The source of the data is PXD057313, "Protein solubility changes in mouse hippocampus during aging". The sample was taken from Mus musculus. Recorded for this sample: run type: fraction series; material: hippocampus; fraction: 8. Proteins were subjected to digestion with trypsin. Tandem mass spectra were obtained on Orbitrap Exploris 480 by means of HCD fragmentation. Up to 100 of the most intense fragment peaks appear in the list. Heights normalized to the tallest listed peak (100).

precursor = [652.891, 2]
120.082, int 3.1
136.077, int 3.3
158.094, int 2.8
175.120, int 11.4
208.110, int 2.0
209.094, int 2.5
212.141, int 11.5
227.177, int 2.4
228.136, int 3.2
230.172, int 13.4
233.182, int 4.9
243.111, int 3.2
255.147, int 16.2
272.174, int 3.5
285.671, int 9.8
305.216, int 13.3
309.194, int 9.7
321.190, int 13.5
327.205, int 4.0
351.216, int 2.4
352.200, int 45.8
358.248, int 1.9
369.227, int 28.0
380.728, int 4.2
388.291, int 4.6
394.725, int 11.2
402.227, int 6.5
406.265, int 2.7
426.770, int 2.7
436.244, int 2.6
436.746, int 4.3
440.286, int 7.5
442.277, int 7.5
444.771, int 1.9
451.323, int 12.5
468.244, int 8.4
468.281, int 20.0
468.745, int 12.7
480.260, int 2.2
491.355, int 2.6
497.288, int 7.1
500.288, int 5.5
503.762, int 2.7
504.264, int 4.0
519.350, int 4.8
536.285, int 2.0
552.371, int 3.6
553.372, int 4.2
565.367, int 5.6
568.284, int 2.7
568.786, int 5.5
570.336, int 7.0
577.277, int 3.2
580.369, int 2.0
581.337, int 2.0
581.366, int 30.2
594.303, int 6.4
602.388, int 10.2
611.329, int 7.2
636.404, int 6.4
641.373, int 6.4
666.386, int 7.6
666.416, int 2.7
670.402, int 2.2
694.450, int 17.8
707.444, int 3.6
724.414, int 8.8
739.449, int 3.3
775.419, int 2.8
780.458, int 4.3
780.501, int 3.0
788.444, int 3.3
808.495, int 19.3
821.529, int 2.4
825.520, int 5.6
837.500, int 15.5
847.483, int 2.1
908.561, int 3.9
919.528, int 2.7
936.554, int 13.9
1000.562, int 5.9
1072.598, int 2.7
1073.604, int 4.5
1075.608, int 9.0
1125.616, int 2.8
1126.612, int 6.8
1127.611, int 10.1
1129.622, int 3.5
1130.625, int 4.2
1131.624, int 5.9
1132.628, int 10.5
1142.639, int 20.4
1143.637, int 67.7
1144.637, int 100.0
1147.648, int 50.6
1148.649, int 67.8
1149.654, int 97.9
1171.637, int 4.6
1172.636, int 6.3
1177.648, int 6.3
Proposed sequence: [TMTpro]-YLLNQPPR
Confidence: 0.99
Modified residues: a TMTpro tag on the N-terminus | Formula: C54[13C]7H98N14[15N]2O15 | Backbone bonds with an ion: 7 of 7 | Source protein: Long-chain fatty acid transport protein 4 (Slc27a4, Q91VE0) | Position in protein: 340-347 | Precursor neutral mass: 1303.767 Da | Order taken from the database: none
Fragment annotation:
136.077 → imm. Y
158.094 → y1-NH3+
175.120 → y1+
255.147 → y2-NH3+
272.174 → y2+
305.216 → cleaved tag
351.216 → y3-H2O+
352.200 → y3-NH3+
369.227 → y3+
440.286 → a1+
468.281 → b1+
480.260 → y4-NH3+
497.288 → y4+
553.372 → a2+
581.366 → b2+
594.303 → y5-NH3+
611.329 → y5+
694.450 → b3+
724.414 → y6+
780.501 → a4+
808.495 → b4+
837.500 → y7+
908.561 → a5+
919.528 → b5-NH3+
936.554 → b5+